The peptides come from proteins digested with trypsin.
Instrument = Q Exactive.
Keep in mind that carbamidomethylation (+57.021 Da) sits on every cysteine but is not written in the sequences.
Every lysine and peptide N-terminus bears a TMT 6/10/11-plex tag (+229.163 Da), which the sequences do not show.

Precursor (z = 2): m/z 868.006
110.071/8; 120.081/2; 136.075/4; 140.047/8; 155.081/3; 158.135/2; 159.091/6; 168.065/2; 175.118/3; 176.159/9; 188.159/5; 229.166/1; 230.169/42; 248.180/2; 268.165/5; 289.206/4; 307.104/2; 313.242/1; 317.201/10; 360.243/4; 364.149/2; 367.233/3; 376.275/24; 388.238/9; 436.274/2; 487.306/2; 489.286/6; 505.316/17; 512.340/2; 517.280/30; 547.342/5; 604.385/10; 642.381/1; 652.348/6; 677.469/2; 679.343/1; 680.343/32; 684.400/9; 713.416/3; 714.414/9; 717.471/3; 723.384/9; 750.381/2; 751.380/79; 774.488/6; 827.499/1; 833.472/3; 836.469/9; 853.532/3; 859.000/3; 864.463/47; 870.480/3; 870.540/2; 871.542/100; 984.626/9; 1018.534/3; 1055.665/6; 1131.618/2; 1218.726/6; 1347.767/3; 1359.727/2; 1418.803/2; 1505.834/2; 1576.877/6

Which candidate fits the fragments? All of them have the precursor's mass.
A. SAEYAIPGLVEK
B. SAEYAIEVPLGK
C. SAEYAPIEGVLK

Answer: A

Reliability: 99%
What each peak is:
- y1, 376.28
- y2, 505.32
- y3, 604.39
- y4, 717.47
- y5, 774.49
- y6, 871.54
- y6²⁺, 436.27
- y7, 984.63
- y8, 1055.67
- y9, 1218.73
- y10, 1347.77
- y11, 1418.80
- b1, 317.20
- b2, 388.24
- b3, 517.28
- b4, 680.34
- b5, 751.38
- b6, 864.46
- b8, 1018.53
- b9, 1131.62
- b11, 1359.73
- y2-H2O, 487.31
- y6-H2O, 853.53
- a1, 289.21
- a2, 360.24
- a3, 489.29
- a4, 652.35
- a5, 723.38
- a6, 836.47
- prec-H2O²⁺, 859.00
- int. PG, 155.08
- int. IPG, 268.17
- int. AEY, 364.15
- int. PGLV, 367.23
- Imm-Y, 136.08
- intact tag, 230.17